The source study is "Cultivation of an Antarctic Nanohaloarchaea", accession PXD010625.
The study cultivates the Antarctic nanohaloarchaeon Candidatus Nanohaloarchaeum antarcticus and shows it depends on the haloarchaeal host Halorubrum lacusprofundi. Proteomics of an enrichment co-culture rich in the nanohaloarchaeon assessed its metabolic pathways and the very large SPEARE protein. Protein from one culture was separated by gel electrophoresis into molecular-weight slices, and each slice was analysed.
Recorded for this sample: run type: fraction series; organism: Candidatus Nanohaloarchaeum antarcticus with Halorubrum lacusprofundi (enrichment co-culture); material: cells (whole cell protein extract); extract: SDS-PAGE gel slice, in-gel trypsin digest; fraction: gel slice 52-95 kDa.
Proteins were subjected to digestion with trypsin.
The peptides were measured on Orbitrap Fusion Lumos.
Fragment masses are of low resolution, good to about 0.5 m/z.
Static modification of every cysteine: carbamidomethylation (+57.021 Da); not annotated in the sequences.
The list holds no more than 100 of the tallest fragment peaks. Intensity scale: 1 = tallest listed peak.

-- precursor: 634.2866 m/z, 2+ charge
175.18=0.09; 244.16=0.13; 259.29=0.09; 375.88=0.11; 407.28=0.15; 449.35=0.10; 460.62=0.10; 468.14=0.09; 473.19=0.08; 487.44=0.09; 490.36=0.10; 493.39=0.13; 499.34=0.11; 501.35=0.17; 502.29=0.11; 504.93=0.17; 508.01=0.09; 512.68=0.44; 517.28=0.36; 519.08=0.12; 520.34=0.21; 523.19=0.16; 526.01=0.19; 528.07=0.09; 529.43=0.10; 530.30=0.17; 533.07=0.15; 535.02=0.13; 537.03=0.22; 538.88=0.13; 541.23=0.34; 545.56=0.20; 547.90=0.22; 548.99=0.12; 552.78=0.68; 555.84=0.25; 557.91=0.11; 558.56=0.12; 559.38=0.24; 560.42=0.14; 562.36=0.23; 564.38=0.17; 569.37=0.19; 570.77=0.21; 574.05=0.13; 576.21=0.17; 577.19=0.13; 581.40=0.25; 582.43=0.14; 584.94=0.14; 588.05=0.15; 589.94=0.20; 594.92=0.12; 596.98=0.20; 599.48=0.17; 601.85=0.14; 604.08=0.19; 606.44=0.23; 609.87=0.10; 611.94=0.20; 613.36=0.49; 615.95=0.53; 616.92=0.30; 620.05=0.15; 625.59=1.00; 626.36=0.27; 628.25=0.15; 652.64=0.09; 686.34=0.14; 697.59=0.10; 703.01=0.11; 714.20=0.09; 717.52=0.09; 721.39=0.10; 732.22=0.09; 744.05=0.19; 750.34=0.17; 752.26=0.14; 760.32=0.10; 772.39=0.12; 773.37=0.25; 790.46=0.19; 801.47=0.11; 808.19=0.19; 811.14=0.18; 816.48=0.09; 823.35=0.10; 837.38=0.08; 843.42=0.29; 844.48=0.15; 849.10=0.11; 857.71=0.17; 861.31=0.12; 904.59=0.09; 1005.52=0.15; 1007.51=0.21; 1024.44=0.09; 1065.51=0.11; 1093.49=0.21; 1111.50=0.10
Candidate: NEYASADGRER
Conf.: secure, 99%
Not ruled out: none in contention
Molecular formula: C50H78N18O21
Calculated monoisotopic mass: 1266.5589 Da
Mass error: -0.2 ppm
Matched intensity: 17%
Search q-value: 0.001
Residues the ladder does not order: N1-E2, S5-D7, R9-E10
Explained peaks:
ion	m/z
precursor-18^2	625.59
y9^2	512.68
y4	517.28
b10	1093.49
b8	808.19
y7	790.46
b3	407.28
b2	244.16
y8	861.31
y1	175.18
y9	1024.44